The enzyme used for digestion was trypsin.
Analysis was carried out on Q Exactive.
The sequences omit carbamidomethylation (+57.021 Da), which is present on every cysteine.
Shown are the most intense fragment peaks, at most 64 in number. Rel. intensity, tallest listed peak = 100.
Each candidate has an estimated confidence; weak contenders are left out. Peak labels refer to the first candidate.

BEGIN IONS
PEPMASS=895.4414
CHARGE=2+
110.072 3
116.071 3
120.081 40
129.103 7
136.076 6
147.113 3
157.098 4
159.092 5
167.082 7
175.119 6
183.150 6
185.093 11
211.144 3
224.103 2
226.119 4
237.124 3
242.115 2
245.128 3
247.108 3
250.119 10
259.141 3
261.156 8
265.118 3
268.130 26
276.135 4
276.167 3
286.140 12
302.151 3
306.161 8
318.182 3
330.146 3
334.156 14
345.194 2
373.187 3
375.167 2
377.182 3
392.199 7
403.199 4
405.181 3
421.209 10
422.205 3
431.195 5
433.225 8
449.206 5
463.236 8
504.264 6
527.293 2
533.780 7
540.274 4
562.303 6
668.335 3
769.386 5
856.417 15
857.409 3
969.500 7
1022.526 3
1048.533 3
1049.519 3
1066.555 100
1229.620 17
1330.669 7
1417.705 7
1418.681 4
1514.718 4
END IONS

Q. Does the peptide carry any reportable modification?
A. No, none.

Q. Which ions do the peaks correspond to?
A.
imm F: 120.081
imm Y: 136.076
int(PS-CO): 157.098
int(PS-H2O): 167.082
y1+: 175.119
int(PI-CO): 183.150
int(PS): 185.093
int(PI): 211.144
int(TY-CO): 237.124
int(FP): 245.128
int(TY-H2O): 247.108
y2-NH3+: 259.141
int(TY): 265.118
int(PST-H2O): 268.130
b3+: 276.135
y2+: 276.167
int(PST): 286.140
int(GFP): 302.151
a4+: 345.194
b4+: 373.187
y3-NH3+: 422.205
int(PSTY): 449.206
y9++: 533.780
y4+: 540.274
y5+: 668.335
y6+: 769.386
y7+: 856.417
y8+: 969.500
y9-NH3+: 1049.519
y9+: 1066.555
y10+: 1229.620
y11+: 1330.669
y12+: 1417.705
b14+: 1514.718

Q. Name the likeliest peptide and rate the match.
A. AGFPSTYPISTQTYTR (confidence 0.99)

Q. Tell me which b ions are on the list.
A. b3, b4 and b14.

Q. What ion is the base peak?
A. The peak at m/z 1066.555 is the ion y9+, which here means the last 9 residues (PISTQTYTR), charge 1+.

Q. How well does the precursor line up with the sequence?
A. The calculated m/z comes out at 895.4414, for an error of 0.0 ppm.